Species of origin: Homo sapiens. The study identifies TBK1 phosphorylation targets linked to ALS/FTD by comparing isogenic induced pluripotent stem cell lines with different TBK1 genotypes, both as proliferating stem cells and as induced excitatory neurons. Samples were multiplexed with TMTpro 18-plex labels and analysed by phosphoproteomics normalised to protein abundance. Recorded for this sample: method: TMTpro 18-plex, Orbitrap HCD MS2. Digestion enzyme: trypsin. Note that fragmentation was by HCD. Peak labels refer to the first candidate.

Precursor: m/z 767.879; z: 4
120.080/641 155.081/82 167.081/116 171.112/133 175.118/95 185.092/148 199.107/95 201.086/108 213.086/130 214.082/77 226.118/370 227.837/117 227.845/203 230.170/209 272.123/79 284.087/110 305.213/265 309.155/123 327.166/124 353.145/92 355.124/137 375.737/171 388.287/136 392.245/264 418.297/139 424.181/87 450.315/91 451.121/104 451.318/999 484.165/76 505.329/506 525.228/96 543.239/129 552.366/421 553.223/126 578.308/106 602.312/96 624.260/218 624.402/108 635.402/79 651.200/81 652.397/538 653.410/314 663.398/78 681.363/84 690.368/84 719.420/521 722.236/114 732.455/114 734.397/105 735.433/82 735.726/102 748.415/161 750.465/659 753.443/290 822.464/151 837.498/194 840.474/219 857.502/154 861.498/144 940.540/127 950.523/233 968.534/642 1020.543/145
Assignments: y1+ = 451.32, y2+ = 552.37, y3+ = 653.41, y4+ = 750.47, y4++ = 375.74, y5+ = 837.50, y10++ = 690.37, b1+ = 392.25, b2+ = 505.33, b3+ = 652.40, b4+ = 753.44, b5+ = 840.47, b6+ = 968.53, y3-H2O+ = 635.40, y4-H2O+ = 732.46, y10-H2O++ = 681.36, b4-H2O+ = 735.43, b5-H2O+ = 822.46, b6-H2O+ = 950.52, a3+ = 624.40, a6+ = 940.54, internal SP-H2O = 167.08, internal PT-CO = 171.11, internal SP = 185.09, internal PT = 199.11, internal EA = 201.09, internal QP = 226.12, internal AEA = 272.12, internal PQT-H2O = 309.16, internal PQT = 327.17, internal PS[Phospho]GE = 451.12, internal PQTTD = 543.24, internal PS[Phospho]GEAE = 651.20, immonium F = 120.08, intact tag = 305.21
Best match: [TMTpro]-SLFTSQPS[Phospho]GEAEAPQTTDSPTTK[TMTpro] (55%); or [TMTpro]-SLFTSQPSGEAEAPQT[Phospho]TDSPTTK[TMTpro] (20%); or [TMTpro]-SLFTSQPSGEAEAPQTT[Phospho]DSPTTK[TMTpro] (20%)
Protein match: Inactive tyrosine-protein kinase PEAK1 (PEAK1, Q9H792) | Position in protein: 819-841 | Protein's organism: Homo sapiens